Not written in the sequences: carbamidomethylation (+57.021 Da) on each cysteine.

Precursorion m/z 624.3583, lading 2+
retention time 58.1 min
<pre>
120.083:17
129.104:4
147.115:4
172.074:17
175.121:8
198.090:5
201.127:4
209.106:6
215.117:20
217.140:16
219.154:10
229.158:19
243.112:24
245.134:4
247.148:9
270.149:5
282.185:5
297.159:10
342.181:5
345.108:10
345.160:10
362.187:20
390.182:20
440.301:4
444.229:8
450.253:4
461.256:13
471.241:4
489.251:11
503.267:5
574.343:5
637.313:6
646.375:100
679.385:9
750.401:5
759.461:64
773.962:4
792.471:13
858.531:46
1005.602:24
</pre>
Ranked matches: {"GGGAFVLPVFQR": "99%"}
Modifications: none; Precursor mass error: +15.9 ppm; Matched intensity: 71%; Backbone bonds with an ion: 7 of 11; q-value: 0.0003; From protein: Flotillin family protein (RAK27_01055, A0AAW9JY12); Protein positions: 59-70; Precursor neutral mass: 1246.702 Da
Marked peaks:
120.083  Imm-F
172.074  b3
175.121  y1
215.117  a4
219.154  internal FV-CO
243.112  b4
247.148  internal FV
362.187  a5
390.182  b5
450.253  y3
461.256  a6
471.241  b6-H2O
489.251  b6
646.375  y5
759.461  y6
858.531  y7
1005.602  y8

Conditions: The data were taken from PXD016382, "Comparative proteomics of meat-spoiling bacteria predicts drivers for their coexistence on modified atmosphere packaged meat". Sample details: material: bacterial cells; medium: meat simulation medium; time: exponential growth phase. Cleavage enzyme: trypsin. Setup: Q Exactive HF-X, HCD.